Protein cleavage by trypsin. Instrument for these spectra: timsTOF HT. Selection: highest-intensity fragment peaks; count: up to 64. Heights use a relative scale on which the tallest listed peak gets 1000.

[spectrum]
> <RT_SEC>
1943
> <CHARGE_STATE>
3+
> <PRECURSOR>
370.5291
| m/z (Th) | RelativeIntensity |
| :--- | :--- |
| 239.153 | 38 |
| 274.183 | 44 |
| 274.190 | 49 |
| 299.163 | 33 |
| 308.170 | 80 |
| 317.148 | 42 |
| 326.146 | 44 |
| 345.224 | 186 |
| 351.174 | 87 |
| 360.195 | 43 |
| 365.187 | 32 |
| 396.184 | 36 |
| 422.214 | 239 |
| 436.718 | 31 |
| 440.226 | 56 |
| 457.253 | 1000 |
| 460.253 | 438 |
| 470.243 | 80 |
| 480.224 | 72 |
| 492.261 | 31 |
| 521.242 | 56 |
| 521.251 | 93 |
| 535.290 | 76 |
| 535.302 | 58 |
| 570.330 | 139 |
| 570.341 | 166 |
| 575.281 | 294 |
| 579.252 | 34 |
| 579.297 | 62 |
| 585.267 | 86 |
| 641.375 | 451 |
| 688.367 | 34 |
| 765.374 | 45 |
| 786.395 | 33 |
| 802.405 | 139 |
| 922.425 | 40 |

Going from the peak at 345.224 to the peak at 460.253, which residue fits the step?
It works out to 115.029, which fits aspartate (D) (residue mass 115.027).

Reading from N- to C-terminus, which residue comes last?
That is arginine (R).

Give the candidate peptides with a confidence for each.
AVHNLDDAVR, firm

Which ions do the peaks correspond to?
274.190 → y2
308.170 → b3
317.148 → b6-NH3²⁺
345.224 → y3
422.214 → b4
460.253 → y4
470.243 → y8²⁺
480.224 → internal-HNLD
535.302 → b5
575.281 → y5
688.367 → y6
802.405 → y7
922.425 → y8-NH3

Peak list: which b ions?
b3, b4 and b5.

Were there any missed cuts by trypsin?
No missed cleavages.

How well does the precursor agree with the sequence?
With a calculated m/z of 370.5281, the error comes to +2.7 ppm.